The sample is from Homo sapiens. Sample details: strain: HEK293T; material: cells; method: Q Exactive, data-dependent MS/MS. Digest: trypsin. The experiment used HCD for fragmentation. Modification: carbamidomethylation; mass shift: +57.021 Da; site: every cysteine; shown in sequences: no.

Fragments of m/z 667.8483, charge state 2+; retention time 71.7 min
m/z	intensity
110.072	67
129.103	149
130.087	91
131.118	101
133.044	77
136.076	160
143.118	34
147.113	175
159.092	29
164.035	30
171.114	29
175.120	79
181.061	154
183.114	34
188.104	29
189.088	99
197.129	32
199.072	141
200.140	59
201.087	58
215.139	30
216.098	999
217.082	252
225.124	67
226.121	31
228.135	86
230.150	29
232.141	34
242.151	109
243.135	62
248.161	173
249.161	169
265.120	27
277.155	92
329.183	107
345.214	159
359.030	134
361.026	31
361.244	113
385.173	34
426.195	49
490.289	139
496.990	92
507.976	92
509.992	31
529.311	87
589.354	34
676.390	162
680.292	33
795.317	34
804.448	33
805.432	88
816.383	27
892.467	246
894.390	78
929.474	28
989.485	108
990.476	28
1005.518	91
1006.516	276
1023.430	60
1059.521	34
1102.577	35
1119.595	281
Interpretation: SQLNSQ(+0.98)SVEITK
Certainty: very strong
Chemical formula: C55H95N15O23 | Calculated monoisotopic mass: 1333.6725 Da | Error: +7.1 ppm | Intensity explained: 64% | From protein: General vesicular transport factor p115 (USO1, O60763) | Protein positions: 799-810 | Taxon: Homo sapiens | Observed mass: 1333.682 Da
Identified fragments: 216.098: b2 | 1119.595: y10 | 1006.516: y9 | 217.082: int. SQ(+0.98) | 892.467: y8 | 147.113: y1 | 248.161: y2 | 676.390: y6 | 129.103: y1-H2O | 199.072: b2-NH3 | 490.289: y4 | 361.244: y3 | 242.151: int. QL | 989.485: y9-NH3 | 329.183: b3 | 189.088: int. SQ(+0.98)-CO | 130.087: y1-NH3 | 805.432: y7 | 228.135: int. LN | 225.124: int. EI-H2O | 243.135: int. EI | 200.140: int. LN-CO | 426.195: b4-NH3 | 589.354: y5 | 197.129: int. IT-H2O | 215.139: int. IT | 188.104: a2 | 230.150: y2-H2O